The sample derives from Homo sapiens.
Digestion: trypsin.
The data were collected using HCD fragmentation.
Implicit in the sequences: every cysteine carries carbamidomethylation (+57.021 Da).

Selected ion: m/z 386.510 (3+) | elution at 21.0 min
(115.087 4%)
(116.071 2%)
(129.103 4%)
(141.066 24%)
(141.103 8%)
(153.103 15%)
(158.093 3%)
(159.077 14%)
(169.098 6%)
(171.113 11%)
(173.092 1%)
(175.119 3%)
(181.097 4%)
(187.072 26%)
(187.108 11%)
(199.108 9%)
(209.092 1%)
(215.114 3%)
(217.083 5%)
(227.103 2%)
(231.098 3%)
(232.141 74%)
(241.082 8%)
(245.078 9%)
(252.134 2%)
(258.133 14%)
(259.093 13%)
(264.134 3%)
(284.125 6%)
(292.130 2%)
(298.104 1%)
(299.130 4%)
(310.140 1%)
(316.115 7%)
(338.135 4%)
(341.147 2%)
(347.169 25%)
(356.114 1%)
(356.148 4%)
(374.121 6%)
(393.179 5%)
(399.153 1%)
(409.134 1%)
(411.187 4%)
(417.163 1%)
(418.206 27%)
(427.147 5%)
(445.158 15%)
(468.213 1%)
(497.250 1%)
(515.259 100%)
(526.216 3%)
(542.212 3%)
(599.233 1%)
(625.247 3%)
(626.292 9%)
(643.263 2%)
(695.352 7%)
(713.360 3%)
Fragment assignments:
ion	m/z
y(1) +R	175.12
y(2) +G	232.14
y(3) +D	347.17
y(4) +A	418.21
y(5) +P	515.26
y(5)++	258.13
y(7) +PT	713.36
b(2) +AD	187.07
b(3) +E	316.12
b(4) +E	445.16
b(5) +P	542.21
b(6) +T	643.26
y(1)-NH3	158.09
y(2)-NH3	215.11
y(5)-H2O	497.25
y(7)-H2O	695.35
b(3)-H2O	298.10
b(4)-H2O	427.15
b(6)-H2O	625.25
a(2)	159.08
a(4)	417.16
internal-PA-CO	141.10
internal-PA	169.10
internal-PT-CO	171.11
internal-PT-H2O	181.10
internal-PT	199.11
internal-EP-H2O	209.09
internal-DE-CO	217.08
internal-EP	227.10
internal-EE-CO	231.10
internal-EE-H2O	241.08
internal-DE	245.08
internal-EE	259.09
internal-PAD	284.13
internal-EEP-H2O	338.14
internal-PADG	341.15
internal-EEP	356.15
internal-DEE	374.12
Proposed peptide: ADEEPTPADGR
Confidence: near certain, 99%
Monoisotopic mass: 1156.4996 Da | Species: Homo sapiens | Observed mass: 1156.508 Da | Order not fixed by the main ion series: A1-D2